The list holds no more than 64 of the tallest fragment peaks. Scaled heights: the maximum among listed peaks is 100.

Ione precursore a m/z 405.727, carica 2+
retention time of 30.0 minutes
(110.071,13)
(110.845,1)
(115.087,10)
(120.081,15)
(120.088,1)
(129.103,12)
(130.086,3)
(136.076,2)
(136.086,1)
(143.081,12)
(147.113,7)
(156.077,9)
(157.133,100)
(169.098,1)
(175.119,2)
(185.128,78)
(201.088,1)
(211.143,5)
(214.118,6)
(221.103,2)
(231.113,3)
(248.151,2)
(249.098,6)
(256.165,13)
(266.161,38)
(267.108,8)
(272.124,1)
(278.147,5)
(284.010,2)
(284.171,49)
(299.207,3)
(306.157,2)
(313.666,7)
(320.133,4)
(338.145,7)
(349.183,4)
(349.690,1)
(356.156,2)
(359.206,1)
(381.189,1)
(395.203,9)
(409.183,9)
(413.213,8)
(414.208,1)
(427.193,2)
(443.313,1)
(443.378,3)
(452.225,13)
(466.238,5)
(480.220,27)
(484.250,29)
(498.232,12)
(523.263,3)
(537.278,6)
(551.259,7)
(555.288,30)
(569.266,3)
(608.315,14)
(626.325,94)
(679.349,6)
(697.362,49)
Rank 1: LAAAAEHK, 0.99
Modified residues: none
Calculated monoisotopic mass: 809.4396 Da
Intensity explained: 83%
Cleavages seen: 7 of 7
Species: Homo sapiens
Observed mass: 809.439 Da
Order not fixed by the main ion series: none
Annotated peaks:
110.07,Imm-H
115.09,internal AA-CO
129.10,y1-H2O
130.09,y1-NH3
143.08,internal AA
147.11,y1
157.13,a2
185.13,b2
201.09,internal AE
214.12,internal AAA
249.10,internal EH-H2O
256.17,b3
266.16,y2-H2O
267.11,internal EH
272.12,internal AAE
278.15,y5++
284.17,y2
313.67,y6++
320.13,internal AEH-H2O
338.15,internal AEH
349.18,y7++
395.20,y3-H2O
409.18,internal AAEH
413.21,y3
466.24,y4-H2O
484.25,y4
537.28,y5-H2O
555.29,y5
608.32,y6-H2O
626.33,y6
679.35,y7-H2O
697.36,y7

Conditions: The biological source of the sample is Homo sapiens. Precursor fragmentation: HCD.